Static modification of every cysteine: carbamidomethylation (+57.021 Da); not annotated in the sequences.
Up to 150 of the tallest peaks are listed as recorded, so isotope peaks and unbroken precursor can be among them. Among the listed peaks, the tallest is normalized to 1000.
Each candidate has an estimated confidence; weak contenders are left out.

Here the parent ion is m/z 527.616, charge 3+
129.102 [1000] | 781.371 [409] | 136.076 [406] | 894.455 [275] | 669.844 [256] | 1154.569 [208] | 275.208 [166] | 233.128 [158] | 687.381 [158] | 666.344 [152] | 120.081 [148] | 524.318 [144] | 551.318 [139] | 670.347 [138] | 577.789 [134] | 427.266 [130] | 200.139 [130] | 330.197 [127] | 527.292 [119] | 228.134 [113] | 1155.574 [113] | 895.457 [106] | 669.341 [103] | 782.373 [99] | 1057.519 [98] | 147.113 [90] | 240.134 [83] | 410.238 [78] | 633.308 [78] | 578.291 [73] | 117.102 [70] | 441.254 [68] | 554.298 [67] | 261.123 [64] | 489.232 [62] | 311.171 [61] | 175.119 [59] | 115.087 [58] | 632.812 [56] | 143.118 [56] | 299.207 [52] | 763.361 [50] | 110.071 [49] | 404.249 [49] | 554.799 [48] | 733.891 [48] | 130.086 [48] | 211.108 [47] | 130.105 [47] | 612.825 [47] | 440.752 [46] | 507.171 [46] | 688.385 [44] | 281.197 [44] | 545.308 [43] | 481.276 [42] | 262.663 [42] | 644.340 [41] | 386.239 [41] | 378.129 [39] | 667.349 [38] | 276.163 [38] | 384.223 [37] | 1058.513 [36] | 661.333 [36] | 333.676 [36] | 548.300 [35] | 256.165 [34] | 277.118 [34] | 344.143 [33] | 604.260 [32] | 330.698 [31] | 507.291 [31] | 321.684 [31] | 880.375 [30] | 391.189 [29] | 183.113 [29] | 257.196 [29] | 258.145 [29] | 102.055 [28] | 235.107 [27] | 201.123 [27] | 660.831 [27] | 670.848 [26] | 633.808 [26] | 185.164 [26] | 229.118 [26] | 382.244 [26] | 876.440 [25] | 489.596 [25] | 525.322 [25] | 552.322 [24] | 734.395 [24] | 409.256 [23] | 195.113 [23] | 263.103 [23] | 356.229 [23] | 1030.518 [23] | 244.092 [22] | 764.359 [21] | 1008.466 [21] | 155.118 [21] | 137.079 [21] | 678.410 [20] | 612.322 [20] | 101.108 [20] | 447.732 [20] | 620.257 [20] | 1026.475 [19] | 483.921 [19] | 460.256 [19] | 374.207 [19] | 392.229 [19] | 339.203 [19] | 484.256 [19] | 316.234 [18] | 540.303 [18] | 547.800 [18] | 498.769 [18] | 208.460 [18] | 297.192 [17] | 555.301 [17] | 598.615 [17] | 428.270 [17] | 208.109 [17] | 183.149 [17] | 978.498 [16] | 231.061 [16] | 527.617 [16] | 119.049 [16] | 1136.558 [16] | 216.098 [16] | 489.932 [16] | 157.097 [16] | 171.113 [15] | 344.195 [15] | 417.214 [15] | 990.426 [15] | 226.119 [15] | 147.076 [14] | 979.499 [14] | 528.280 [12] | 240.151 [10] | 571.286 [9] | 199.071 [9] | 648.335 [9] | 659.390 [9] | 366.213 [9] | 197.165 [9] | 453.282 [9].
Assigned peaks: 147.11: y1+ +K; 275.21: y2+ +K; 404.25: y3+ +Q[Deamidated]; 551.32: y4+ +F; 276.16: y4++; 666.34: y5+ +D; 333.68: y5++; 781.37: y6+ +D; 391.19: y6++; 894.46: y7+ +L; 447.73: y7++; 1057.52: y8+ +Y; 1154.57: y9+ +P; 577.79: y9++; 200.14: b2+ +AK; 299.21: b3+ +V; 427.27: b4+ +Q; 524.32: b5+ +P; 262.66: b5++; 687.38: b6+ +Y; 344.20: b6++; 1030.52: b9+ +LDD; 129.10: y1-H2O+; 130.09: y1-NH3+; 257.20: y2-H2O+; 386.24: y3-H2O+; 648.34: y5-H2O+; 763.36: y6-H2O+; 876.44: y7-H2O+; 1136.56: y9-H2O+; 632.81: y10-H2O++; 633.31: y10-NH3++; 183.11: b2-NH3+; 281.20: b3-H2O+; 409.26: b4-H2O+; 410.24: b4-NH3+; 507.29: b5-NH3+; 659.39: a6+; 527.62: precursor+++; 201.12: int LD-CO; 226.12: int QP; 228.13: int VQ; 229.12: int LD; 231.06: int DD; 233.13: int PY-CO; 235.11: int DF-CO; 258.15: int Q[Deamidated]K; 261.12: int PY; 263.10: int DF; 277.12: int FQ[Deamidated]; 344.14: int LDD; 356.23: int KVQ; 374.21: int PYL; 378.13: int DDF; 453.28: int KVQP; 489.23: int PYLD; 507.17: int DDFQ[Deamidated]; 604.26: int PYLDD; 101.11: K immonium; 120.08: F immonium; 136.08: Y immonium; 130.11: y1-H2O+ M+1; 137.08: Y immonium M+1; 428.27: b4+ M+1; 525.32: b5+ M+1; 552.32: y4+ M+1; 578.29: y9++ M+1; 633.81: y10-NH3++ M+1; 667.35: y5+ M+1; 688.39: b6+ M+1; 764.36: y6-H2O+ M+1; 782.37: y6+ M+1; 895.46: y7+ M+1; 1058.51: y8+ M+1; 1155.57: y9+ M+1
Best match: AKVQPYLDDFQ[Deamidated]KK
Estimated probability: 99%
Other possibilities: nothing close
Calculated monoisotopic mass: 1579.8246 Da; Backbone bonds with an ion: 11 of 12; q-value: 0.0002; From protein: Apolipoprotein A-I (APOA1, P02647); Position in protein: 119-131; Protein's organism: Homo sapiens; Neutral mass: 1579.826 Da; Order not fixed by the main ion series: A1-K2

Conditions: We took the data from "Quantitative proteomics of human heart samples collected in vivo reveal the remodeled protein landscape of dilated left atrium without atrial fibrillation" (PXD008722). Sample origin: Homo sapiens. Sample conditions: material: right atrium biopsy; clinical group: mitral valve regurgitation; fraction: 6. Cleaved with trypsin. Fragment spectra were generated by HCD and measured on Q Exactive.